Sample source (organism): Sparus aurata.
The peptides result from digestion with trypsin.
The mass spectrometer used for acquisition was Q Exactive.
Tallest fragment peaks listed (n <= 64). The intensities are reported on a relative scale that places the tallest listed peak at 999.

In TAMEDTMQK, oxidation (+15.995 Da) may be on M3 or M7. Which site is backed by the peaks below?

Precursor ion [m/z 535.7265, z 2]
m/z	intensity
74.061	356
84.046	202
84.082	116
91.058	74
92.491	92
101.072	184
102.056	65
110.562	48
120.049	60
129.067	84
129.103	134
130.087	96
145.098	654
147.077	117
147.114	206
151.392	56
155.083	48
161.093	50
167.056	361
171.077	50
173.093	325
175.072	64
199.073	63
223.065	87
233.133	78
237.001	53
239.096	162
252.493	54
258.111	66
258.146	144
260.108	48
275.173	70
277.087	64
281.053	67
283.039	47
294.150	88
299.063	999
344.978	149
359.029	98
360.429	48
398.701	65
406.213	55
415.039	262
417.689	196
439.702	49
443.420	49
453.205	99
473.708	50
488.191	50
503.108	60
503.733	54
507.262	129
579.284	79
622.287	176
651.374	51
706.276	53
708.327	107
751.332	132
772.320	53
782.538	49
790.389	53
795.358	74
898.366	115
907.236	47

M3 fits y(4) at 507.262, y(5) at 622.287 and y(6) at 751.332; the alternative, M7, fails to. The modification lies on M3, hence TAM[Oxidation]EDTMQK.

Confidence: 99%
Explained peaks:
a(1): 74.061
immonium E-18: 84.046
immonium K-17: 84.082
immonium Q: 101.072
immonium E: 102.056
y(1)-18: 129.103
y(1)-17: 130.087
a(2): 145.098
y(1): 147.114
b(2)-18: 155.083
b(2): 173.093
y(2)-17: 258.146
y(2): 275.173
y(3): 406.213
p-64(2+): 503.733
y(4): 507.262
y(5): 622.287
y(6): 751.332
y(7): 898.366